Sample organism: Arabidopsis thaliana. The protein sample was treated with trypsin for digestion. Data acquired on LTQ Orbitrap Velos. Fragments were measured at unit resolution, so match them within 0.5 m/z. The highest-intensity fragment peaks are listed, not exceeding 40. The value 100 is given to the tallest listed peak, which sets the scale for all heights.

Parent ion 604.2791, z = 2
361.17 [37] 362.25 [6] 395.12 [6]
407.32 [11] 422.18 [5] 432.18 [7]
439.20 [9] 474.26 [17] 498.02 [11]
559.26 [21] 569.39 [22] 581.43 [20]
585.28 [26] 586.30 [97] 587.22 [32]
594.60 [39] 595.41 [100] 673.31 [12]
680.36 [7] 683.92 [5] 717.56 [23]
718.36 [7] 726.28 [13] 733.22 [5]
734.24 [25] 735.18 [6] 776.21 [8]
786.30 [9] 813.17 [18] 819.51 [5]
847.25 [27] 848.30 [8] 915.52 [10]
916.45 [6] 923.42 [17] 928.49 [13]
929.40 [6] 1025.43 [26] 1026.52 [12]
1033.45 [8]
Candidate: [Formyl]-GPPDSDHIWR
Match confidence: fairly high, 85%
Not ruled out: another sequence or form [very low, 15%]
Mods: formylation on the N-terminus | Elemental formula: C53H74N16O17 | Theoretical neutral mass: 1206.5418 Da | Explained intensity: 43% | Backbone bonds with an ion: 7 of 9 | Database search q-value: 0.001 | Observed mass: 1206.544 Da
What each peak is: [(361.17, "y2"), (362.25, "y2+i"), (395.12, "b4"), (407.32, "y6²⁺"), (474.26, "y3"), (595.41, "precursor-H2O²⁺"), (726.28, "y5"), (734.24, "b7"), (735.18, "b7+i"), (847.25, "b8"), (848.30, "b8+i"), (928.49, "y7"), (929.40, "y7+i"), (1025.43, "y8"), (1026.52, "y8+i"), (1033.45, "b9")]